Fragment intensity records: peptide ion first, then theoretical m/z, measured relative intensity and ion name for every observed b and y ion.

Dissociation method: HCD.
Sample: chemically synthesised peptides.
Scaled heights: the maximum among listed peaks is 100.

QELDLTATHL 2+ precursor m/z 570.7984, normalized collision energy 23
132.102 [6] y1,
258.108 [31] b2,
269.161 [21] y2,
370.208 [16] y3,
371.193 [11] b3,
441.246 [47] y4,
442.248 [19] y8²⁺,
486.219 [5] b4,
505.251 [13] b9²⁺,
542.293 [100] y5,
599.304 [2] b5,
655.377 [50] y6,
770.404 [65] y7,
883.488 [58] y8,
1012.531 [8] y9

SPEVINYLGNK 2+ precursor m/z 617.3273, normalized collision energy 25
147.113 [36] y1,
185.092 [37] b2,
261.156 [7] y2,
314.135 [63] b3,
318.177 [27] y3,
413.203 [56] b4,
431.261 [19] y4,
525.285 [6] y9²⁺,
526.287 [19] b5,
573.811 [85] y10²⁺,
594.325 [11] y5,
640.330 [10] b6,
708.367 [75] y6,
803.393 [15] b7,
821.452 [100] y7,
916.477 [10] b8,
920.520 [43] y8,
1049.563 [39] y9,
1087.542 [59] b10

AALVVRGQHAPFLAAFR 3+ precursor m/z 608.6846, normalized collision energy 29
143.081 [5] b2,
175.119 [5] y1,
256.166 [7] b3,
322.187 [1] y2,
355.234 [2] b4,
393.224 [4] y3,
411.237 [31] y7²⁺,
446.756 [3] y8²⁺,
454.302 [1] b5,
464.262 [11] y4,
466.775 [64] b9²⁺,
502.293 [48] b10²⁺,
515.285 [2] y9²⁺,
550.820 [1] b11²⁺,
577.346 [15] y5,
624.354 [3] b12²⁺,
680.896 [2] b13²⁺,
685.876 [3] y12²⁺,
716.415 [2] b14²⁺,
724.414 [11] y6,
735.410 [13] y13²⁺,
751.933 [1] b15²⁺,
784.944 [18] y14²⁺,
795.484 [20] b8,
821.467 [100] y7,
841.486 [17] y15²⁺,
877.005 [2] y16²⁺,
892.504 [10] y8,
932.542 [8] b9,
1003.580 [17] b10,
1029.563 [1] y9

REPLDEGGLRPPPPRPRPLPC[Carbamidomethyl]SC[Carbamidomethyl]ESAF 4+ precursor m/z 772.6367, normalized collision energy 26
166.086 [13] y1,
286.151 [8] b2,
556.637 [18] b15³⁺,
562.296 [31] b10²⁺,
611.315 [61] b5,
641.022 [8] b17³⁺,
740.357 [55] b6,
764.389 [58] y20³⁺,
783.397 [75] y21³⁺,
826.411 [100] y22³⁺,
854.400 [8] b8,
934.451 [10] y16²⁺,
934.799 [10] y25³⁺,
982.977 [35] y17²⁺,
1117.570 [29] y19²⁺,
1317.691 [19] b12

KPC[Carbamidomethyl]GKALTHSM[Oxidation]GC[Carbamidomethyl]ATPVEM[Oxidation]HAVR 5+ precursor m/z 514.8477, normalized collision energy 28
175.119 [3] y1,
315.163 [5] y5²⁺,
318.832 [9] y8³⁺,
345.224 [5] y3,
379.684 [3] y6²⁺,
428.878 [3] b12³⁺,
429.219 [6] y7²⁺,
477.745 [100] y8²⁺,
482.221 [11] b13³⁺,
482.283 [5] y4,
505.900 [4] b14³⁺,
528.269 [13] y9²⁺,
539.583 [11] b15³⁺,
614.302 [4] b11²⁺,
629.319 [5] y5,
642.813 [8] b12²⁺,
667.310 [7] y18³⁺,
672.313 [6] y12²⁺,
722.828 [14] b13²⁺,
758.347 [27] b14²⁺,
758.361 [27] y6,
808.871 [6] b15²⁺,
954.483 [3] y8

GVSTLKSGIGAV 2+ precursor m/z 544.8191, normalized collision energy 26
118.086 [52] y1,
157.097 [51] b2,
189.123 [22] y2,
244.129 [16] b3,
246.145 [17] y3,
345.177 [4] b4,
359.229 [2] y4,
416.250 [1] y5,
423.258 [2] y9²⁺,
450.761 [5] b10²⁺,
458.261 [14] b5,
466.774 [10] y10²⁺,
486.280 [10] b11²⁺,
503.282 [9] y6,
586.356 [3] b6,
631.377 [53] y7,
673.388 [3] b7,
730.409 [7] b8,
744.461 [49] y8,
843.493 [31] b9,
845.509 [30] y9,
900.515 [41] b10,
932.541 [100] y10,
971.552 [45] b11

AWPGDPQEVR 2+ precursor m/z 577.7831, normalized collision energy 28
175.119 [2] y1,
258.124 [14] b2,
274.187 [2] y2,
314.674 [1] y5²⁺,
372.188 [1] y6²⁺,
449.225 [100] y8²⁺,
542.265 [1] y9²⁺,
628.341 [21] y5,
743.368 [3] y6,
800.390 [7] y7,
897.442 [37] y8

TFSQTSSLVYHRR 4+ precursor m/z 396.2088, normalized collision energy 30
175.119 [23] y1,
234.643 [2] y3²⁺,
249.123 [21] b2,
316.175 [15] y4²⁺,
336.155 [5] b3,
365.709 [41] y5²⁺,
422.251 [29] y6²⁺,
464.214 [2] b4,
465.767 [100] y7²⁺,
468.279 [2] y3,
509.283 [50] y8²⁺,
559.807 [14] y9²⁺,
565.262 [1] b5,
631.342 [5] y4,
730.411 [2] y5

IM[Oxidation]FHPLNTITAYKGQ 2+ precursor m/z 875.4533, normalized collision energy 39
147.076 [24] y1,
204.098 [14] y2,
261.127 [71] b2,
332.193 [100] y3,
435.221 [11] b7²⁺,
485.744 [18] b8²⁺,
495.256 [19] y4,
542.286 [2] b9²⁺,
545.254 [56] b4,
566.293 [8] y5,
592.810 [7] b10²⁺,
642.307 [6] b5,
667.341 [11] y6,
755.391 [14] b6,
869.434 [21] b7,
970.482 [32] b8,
995.516 [4] y9,
1083.566 [8] b9,
1184.613 [5] b10,
1205.652 [7] y11,
1255.650 [5] b11,
1418.714 [2] b12

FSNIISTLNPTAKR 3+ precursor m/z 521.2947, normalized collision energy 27
175.119 [3] y1,
235.108 [16] b2,
286.679 [8] y5²⁺,
303.214 [1] y2,
343.701 [7] y6²⁺,
349.151 [21] b3,
374.251 [2] y3,
400.243 [5] y7²⁺,
450.767 [10] y8²⁺,
462.235 [14] b4,
475.299 [2] y4,
494.283 [56] y9²⁺,
550.825 [100] y10²⁺,
572.352 [24] y5,
575.319 [4] b5,
607.367 [21] y11²⁺,
662.351 [1] b6,
664.388 [44] y12²⁺,
686.394 [12] y6,
707.904 [31] y13²⁺,
763.398 [1] b7,
799.478 [3] y7,
876.483 [1] b8,
900.526 [2] y8,
987.558 [7] y9,
1100.642 [3] y10